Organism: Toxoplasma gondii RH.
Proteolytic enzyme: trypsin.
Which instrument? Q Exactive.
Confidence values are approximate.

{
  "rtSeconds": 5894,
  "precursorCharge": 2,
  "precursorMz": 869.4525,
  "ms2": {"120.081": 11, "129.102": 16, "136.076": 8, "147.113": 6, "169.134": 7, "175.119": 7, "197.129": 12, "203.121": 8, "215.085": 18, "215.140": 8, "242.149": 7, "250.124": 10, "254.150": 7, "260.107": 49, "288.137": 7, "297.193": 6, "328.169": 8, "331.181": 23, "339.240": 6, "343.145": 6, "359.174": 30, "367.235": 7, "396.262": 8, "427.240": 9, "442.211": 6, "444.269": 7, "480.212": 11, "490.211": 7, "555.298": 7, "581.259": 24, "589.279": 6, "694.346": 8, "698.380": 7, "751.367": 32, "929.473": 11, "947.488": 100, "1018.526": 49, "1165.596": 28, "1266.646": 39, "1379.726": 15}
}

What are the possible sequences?
AGMVLTFAPVGLTTECK (almost certain)

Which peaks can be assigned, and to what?
imm F at 120.08; y(1)-H2O at 129.10; y(1) at 147.11; internal PV-CO at 169.13; internal PV at 197.13; internal LT at 215.14; y(2) at 250.12; internal PVG at 254.15; b(3) at 260.11; internal GMV at 288.14; a(4) at 331.18; b(4) at 359.17; internal PVGL at 367.24; y(4) at 480.21; b(6)-H2O at 555.30; y(5) at 581.26; y(6) at 694.35; y(7) at 751.37; y(9)-H2O at 929.47; y(9) at 947.49; y(10) at 1018.53; y(11) at 1165.60; y(12) at 1266.65; y(13) at 1379.73

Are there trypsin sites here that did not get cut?
No, none.

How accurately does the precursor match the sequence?
m/z (calc) = 869.4493; error = +3.6 ppm.

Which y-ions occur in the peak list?
y1, y2, y4, y5, y6, y7, y9, y10, y11, y12 and y13.